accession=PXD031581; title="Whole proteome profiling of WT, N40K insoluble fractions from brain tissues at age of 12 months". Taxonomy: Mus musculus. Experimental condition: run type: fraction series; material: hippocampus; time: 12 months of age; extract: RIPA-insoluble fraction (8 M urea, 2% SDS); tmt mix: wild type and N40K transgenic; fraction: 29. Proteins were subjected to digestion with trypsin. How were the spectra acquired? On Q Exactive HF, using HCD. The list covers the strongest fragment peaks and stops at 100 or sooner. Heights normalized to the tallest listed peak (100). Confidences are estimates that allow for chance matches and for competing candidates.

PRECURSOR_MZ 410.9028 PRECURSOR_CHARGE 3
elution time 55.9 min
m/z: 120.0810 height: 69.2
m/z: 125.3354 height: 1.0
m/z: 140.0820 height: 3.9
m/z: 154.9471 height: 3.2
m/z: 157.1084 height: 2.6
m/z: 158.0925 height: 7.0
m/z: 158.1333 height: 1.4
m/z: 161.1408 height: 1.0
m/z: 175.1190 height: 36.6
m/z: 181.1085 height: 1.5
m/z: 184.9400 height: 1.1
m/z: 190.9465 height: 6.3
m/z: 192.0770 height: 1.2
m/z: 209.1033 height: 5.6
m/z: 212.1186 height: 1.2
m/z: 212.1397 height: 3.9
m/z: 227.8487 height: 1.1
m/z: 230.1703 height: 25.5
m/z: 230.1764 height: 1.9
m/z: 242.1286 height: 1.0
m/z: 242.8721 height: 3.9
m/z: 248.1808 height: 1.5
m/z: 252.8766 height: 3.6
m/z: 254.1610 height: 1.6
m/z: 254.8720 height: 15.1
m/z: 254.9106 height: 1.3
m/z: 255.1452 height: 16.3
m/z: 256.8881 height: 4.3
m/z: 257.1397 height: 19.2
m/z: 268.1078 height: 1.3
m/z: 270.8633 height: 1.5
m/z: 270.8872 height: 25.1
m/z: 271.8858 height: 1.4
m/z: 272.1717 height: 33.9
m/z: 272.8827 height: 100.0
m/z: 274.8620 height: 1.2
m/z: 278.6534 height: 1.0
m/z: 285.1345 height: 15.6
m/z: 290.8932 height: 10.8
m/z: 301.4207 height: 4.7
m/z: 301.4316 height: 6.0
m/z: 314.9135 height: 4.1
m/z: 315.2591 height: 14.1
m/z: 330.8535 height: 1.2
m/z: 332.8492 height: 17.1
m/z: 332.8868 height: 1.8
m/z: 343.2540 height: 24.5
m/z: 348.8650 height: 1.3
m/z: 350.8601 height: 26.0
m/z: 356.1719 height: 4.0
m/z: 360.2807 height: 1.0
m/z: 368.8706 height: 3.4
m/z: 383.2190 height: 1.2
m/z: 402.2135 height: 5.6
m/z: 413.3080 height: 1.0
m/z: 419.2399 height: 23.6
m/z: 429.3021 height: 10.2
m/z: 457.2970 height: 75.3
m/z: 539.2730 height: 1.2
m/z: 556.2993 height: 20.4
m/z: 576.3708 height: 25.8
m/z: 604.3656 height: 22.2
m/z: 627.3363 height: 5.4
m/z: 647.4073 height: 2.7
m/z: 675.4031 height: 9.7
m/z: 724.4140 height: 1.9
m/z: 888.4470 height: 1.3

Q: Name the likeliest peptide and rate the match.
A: [TMT6plex]-INFAHFPR [almost certain, 99%]

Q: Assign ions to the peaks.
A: 120.0810 = Imm-F, 157.1084 = y(1)-H2O, 158.0925 = y(1)-NH3, 175.1190 = y(1), 181.1085 = int(AH-CO), 209.1033 = int(AH), 230.1703 = intact tag, 254.1610 = y(2)-H2O, 255.1452 = y(2)-NH3, 257.1397 = int(HF-CO), 272.1717 = y(2), 278.6534 = y(4)²⁺, 285.1345 = int(HF), 315.2591 = a(1), 343.2540 = b(1), 356.1719 = int(FAH), 402.2135 = y(3)-NH3, 419.2399 = y(3), 429.3021 = a(2), 457.2970 = b(2), 539.2730 = y(4)-NH3, 556.2993 = y(4), 576.3708 = a(3), 604.3656 = b(3), 627.3363 = y(5), 647.4073 = a(4), 675.4031 = b(4), 888.4470 = y(7)